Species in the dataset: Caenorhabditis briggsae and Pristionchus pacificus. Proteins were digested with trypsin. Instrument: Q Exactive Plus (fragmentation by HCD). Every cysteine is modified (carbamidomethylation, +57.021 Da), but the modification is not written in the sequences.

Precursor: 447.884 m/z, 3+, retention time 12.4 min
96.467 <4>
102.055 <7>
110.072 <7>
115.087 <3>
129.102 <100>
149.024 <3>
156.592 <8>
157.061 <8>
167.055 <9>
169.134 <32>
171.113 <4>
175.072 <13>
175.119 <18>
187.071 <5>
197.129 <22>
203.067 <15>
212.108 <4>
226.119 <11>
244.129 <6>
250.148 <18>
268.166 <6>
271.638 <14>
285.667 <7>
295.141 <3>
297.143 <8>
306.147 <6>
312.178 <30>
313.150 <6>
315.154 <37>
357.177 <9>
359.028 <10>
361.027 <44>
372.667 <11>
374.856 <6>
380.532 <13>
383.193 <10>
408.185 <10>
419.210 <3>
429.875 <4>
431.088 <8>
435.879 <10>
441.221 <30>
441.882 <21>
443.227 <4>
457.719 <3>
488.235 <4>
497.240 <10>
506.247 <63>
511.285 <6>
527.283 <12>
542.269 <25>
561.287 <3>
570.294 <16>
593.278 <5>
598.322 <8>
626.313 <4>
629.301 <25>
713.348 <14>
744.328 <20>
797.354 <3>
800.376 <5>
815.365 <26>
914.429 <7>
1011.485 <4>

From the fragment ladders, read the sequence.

For the precursor at m/z 447.884 in charge state 3+, the neutral mass is 1340.630 Da.

The y ladder begins at 19.018 (water plus a proton) and is read from the C-terminus:
y1 175.119: +156.101 = R
y2 312.178: +137.059 = H
y3 441.221: +129.043 = E
y4 542.269: +101.048 = T
y5 629.301: +87.032 = S
y6 744.328: +115.027 = D
y7 815.365: +71.037 = A
y8 914.429: +99.064 = V
y9 1011.485: +97.056 = P
From the end of the y ladder to the whole peptide (MH+): 330.15 = an open gap

b ions in order from the N-terminus, measured from a proton (1.007):
b2 203.067: +202.060 = a gap that fits A + M, or D + S (order open)
b(n) 527.283: +324.216 = an open gap
b(n) 598.322: +71.039 = A
b(n) 713.348: +115.026 = D
b(n) 800.376: +87.028 = S

b 203.067 plus y 1011.485 differs from the neutral mass plus two protons by 128.09 = K

Together the steps give [202.060 Da]KPVADSTEHR, with each open stretch written as its mass.

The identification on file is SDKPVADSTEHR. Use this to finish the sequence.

- SD: calculated 202.059, observed 202.060
Calculated mass 1340.632 Da; observed 1340.630 Da.

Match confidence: 99%
Fragment ions: y9++ (506.247); y5++ (315.154); internal-PV-CO (169.134); y2 (312.178); y3 (441.221); y7 (815.365); y5 (629.301); y4 (542.269); internal-PV (197.129); precursor-H2O+++ (441.882); y6 (744.328); y1 (175.119); y10++ (570.294); b2 (203.067); b7 (713.348); y4++ (271.638); y10+++ (380.532); a2 (175.072); b5 (527.283); y6++ (372.667); y9-H2O++ (497.240); y7++ (408.185); internal-PVAD (383.193); b7++ (357.177); b6 (598.322); y2++ (156.592); immonium H (110.072); immonium E (102.055); y8 (914.429); b3-H2O (313.150); internal-DK (244.129); y5-H2O++ (306.147); internal-PVA (268.166); internal-AD (187.071); b8 (800.376); y3-H2O++ (212.108); internal-VA (171.113); y9 (1011.485); y8++ (457.719); y7-H2O (797.354); y10-H2O++ (561.287)